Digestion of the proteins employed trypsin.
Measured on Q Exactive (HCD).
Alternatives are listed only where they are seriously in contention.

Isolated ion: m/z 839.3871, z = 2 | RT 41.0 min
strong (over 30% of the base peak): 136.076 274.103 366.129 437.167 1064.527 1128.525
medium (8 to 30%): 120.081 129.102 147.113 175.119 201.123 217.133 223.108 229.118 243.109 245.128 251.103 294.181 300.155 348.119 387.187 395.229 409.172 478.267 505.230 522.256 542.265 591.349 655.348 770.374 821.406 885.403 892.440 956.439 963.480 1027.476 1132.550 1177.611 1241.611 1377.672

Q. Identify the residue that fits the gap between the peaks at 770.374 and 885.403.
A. The gap is 115.029, which matches aspartate (D), residue mass 115.027.

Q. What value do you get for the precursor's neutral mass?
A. 1676.760 Da. Working: subtract the proton mass 1.00728 from the m/z, then multiply by 2.

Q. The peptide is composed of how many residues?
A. 15 residues long.

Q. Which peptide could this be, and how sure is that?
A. YSDALTAADDLM(ox)TFK, probability 0.99

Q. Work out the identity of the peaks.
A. y1 147.113, y2 294.181, y3 395.229, y4 542.265, y5 655.348, y6 770.374, y7 885.403, y8 956.439, y9 1027.476, y10 1128.525, y11 1241.611, b2 251.103, b3 366.129, b4 437.167, y1-H2O 129.102, y4-CH4SO 478.267, y5-CH4SO 591.349, y7-CH4SO 821.406, y8-CH4SO 892.440, y9-CH4SO 963.480, y10-CH4SO 1064.527, y11-CH4SO 1177.611, b3-H2O 348.119, a2 223.108, a4 409.172, DL-CO internal 201.123, DL internal 229.118, SDA internal 274.103, DAL internal 300.155, SDAL internal 387.187, immonium F 120.081, immonium Y 136.076

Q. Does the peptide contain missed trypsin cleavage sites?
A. The peptide contains none.

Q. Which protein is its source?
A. Glutamine synthetase (Cthe_0202, A3DBW4, Acetivibrio thermocellus), residues 201 to 215.

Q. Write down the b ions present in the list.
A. b2, b3 and b4.

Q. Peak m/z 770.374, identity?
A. The ion y6 gives the peak at m/z 770.374; it corresponds to the last 6 residues (DLMTFK), charge 1+.